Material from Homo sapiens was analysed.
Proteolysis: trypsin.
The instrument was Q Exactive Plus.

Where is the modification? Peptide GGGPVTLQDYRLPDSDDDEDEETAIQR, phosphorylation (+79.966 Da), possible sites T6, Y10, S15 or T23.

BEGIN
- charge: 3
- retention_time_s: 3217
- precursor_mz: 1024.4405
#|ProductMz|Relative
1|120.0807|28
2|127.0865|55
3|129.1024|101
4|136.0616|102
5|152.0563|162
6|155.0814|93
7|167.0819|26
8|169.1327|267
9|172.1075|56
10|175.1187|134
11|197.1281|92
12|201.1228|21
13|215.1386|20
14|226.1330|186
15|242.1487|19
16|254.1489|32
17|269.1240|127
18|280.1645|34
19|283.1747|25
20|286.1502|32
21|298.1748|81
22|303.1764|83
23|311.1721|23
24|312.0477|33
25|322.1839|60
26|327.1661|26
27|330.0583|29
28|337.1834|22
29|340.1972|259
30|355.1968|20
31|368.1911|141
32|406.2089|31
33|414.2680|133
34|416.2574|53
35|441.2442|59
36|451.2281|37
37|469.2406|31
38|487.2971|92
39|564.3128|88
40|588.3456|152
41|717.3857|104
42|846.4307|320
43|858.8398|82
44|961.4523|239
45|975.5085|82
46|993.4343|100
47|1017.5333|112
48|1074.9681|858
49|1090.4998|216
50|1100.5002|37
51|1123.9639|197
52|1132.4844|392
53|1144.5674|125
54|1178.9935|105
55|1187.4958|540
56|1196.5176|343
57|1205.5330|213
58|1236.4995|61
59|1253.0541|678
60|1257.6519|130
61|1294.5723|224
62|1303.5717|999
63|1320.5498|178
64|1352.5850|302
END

Supporting ion data: b11 at 1144.5674 and b12 at 1257.6519. Fit: S15, not Y10. The assignment to S15 agrees with y7 at 846.4307, y8 at 961.4523 and y9 at 1090.4998, while the assignment to T23 does not. y18++ at 1123.9639, b11 at 1144.5674 and b12 at 1257.6519: consistent with S15, not with T6. S15 bears the modification, and the peptide is GGGPVTLQDYRLPDS(ph)DDDEDEETAIQR.

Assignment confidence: high, 99%
Peak assignments:
127.09 → int. GP-CO
155.08 → int. GP
169.13 → int. PV-CO
175.12 → y1
197.13 → int. PV
201.12 → int. VT
215.14 → int. TL
242.15 → int. LQ
254.15 → int. GPV
269.12 → b4
280.16 → int. PVT-H2O
286.15 → y2-NH3
298.17 → int. PVT
303.18 → y2
311.17 → int. GGPV
340.20 → a5
355.20 → int. GPVT
368.19 → b5
416.26 → y3
441.24 → a6
451.23 → b6-H2O
469.24 → b6
487.30 → y4
564.31 → b7-H2O
588.35 → y5
717.39 → y6
846.43 → y7
858.84 → y15-H3PO4++
961.45 → y8
993.43 → y17-H3PO4++
1074.97 → y18-H3PO4++
1090.50 → y9
1123.96 → y18++
1132.48 → y19-H3PO4++
1144.57 → b11
1196.52 → y20-H3PO4++
1205.53 → y10
1236.50 → y20-H2O++
1253.05 → y21-H3PO4++
1257.65 → b12
1303.57 → y22-H3PO4++
1320.55 → y11